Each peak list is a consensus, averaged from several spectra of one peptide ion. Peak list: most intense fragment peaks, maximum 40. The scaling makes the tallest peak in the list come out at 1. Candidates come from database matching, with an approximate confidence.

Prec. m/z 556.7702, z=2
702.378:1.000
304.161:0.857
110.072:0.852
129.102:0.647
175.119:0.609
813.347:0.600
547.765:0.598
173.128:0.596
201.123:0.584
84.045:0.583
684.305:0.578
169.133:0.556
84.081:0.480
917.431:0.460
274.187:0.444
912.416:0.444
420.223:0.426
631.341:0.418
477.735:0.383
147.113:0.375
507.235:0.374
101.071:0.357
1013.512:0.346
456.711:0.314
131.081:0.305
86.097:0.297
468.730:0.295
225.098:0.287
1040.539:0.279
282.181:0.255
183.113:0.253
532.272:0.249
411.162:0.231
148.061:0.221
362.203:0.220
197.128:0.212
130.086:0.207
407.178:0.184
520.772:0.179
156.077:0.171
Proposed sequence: SAN[Deamidated]HAVEEVR
Match probability: 99%
Chemical formula: C45H73N15O18
Matched intensity: 38%
Stretches of unproven order: S1-A2
Fragment annotation: {"immonium E-H2O": 84.045, "immonium H": 110.072, "a2": 131.081, "y1": 175.119, "y2": 274.187, "b4": 411.162, "y7++": 420.223, "y8-H2O++": 468.730, "y8++": 477.735, "y4": 532.272, "prec-H2O++": 547.765, "y5": 631.341, "y6": 702.378}

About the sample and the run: The sample was obtained from Escherichia coli. Peptides were fragmented with HCD.